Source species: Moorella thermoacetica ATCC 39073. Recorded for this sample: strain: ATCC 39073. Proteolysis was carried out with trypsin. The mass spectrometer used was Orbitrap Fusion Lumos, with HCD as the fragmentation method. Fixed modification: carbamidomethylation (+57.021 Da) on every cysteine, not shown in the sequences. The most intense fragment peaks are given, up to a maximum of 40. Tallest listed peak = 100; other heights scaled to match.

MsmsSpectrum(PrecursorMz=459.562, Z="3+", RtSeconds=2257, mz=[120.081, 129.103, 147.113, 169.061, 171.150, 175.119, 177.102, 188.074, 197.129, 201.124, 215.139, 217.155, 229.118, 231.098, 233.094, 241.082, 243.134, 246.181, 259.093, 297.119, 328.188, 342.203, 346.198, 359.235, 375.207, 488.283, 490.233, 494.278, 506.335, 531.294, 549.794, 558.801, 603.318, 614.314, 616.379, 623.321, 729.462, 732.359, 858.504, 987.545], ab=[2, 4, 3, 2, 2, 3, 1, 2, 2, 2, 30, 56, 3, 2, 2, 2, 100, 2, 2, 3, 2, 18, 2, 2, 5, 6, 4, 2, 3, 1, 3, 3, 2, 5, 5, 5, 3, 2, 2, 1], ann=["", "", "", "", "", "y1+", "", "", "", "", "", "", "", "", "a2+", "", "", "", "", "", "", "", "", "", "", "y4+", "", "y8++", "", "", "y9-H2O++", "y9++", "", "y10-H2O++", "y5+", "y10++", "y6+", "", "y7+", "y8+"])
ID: MEEEELKEAIR
Certainty: fairly confident
Competing matches: nothing close
Backbone bonds with an ion: 8 of 10; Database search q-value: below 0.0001; Precursor neutral mass: 1375.664 Da; Order not shown by the fragments: E8-I10